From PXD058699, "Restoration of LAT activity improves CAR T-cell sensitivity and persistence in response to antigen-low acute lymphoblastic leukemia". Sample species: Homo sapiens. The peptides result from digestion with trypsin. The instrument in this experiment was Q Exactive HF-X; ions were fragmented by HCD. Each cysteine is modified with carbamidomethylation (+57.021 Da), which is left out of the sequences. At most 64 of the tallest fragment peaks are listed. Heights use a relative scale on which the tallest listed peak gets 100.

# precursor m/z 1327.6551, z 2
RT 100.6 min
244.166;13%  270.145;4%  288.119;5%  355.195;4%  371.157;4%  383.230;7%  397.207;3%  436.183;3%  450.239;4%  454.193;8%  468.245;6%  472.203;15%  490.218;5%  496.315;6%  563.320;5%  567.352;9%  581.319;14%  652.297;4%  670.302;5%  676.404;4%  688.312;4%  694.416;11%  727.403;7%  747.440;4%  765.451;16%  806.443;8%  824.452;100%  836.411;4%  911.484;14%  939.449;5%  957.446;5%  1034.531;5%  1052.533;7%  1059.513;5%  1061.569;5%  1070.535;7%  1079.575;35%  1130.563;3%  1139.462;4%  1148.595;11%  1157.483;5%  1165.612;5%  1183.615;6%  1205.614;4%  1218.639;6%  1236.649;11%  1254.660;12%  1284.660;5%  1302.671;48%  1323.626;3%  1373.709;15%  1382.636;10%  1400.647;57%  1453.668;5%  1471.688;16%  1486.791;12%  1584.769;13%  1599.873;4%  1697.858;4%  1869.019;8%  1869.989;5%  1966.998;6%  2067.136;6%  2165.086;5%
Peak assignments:
244.166: y2 +PK
727.403: y7
824.452: y8 +P
911.484: y9 +S
1079.575: y11 +PA
652.297: y13++ +GS[Phospho]
1400.647: y14 +P
1471.688: y15 +A
1584.769: y16 +L
1697.858: y17 +I
1966.998: y20 +PTA
1034.531: y21++ +T
2165.086: y22 +P
288.119: b3 +ADT
490.218: b5 +TT
688.312: b7 +PT
957.446: b10 +PTA
1070.535: b11 +I
1183.615: b12 +L
1254.660: b13 +A
355.195: y3-H2O
806.443: y8-H2O
1061.569: y11-H2O
1148.595: y12-H3PO4
1205.614: y13-H3PO4
1302.671: y14-H3PO4
1382.636: y14-H2O
1373.709: y15-H3PO4
1453.668: y15-H2O
1486.791: y16-H3PO4
1599.873: y17-H3PO4
1869.019: y20-H3PO4
2067.136: y22-H3PO4
371.157: b4-H2O
472.203: b5-H2O
670.302: b7-H2O
939.449: b10-H2O
1052.533: b11-H2O
1165.612: b12-H2O
1236.649: b13-H2O
270.145: int(PTA)
383.230: int(PTAI)
397.207: int(TPTP)
450.239: int(PASPP)
468.245: int(PTPTA)
496.315: int(PTAIL)
567.352: int(PTAILA)
Candidate: ADTTTPTPTAILAPGS[Phospho]PASPPGSLEPK [0.99]
Modifications: phosphorylation on S16; Molecular formula: C113H185N28O43P; Calculated mass: 2653.2888 Da; Precursor error: +2.6 ppm; Explained intensity: 84%; Bond coverage: 14 of 26; Protein: Bromodomain-containing protein 2 (BRD2, P25440); Position in protein: 283-309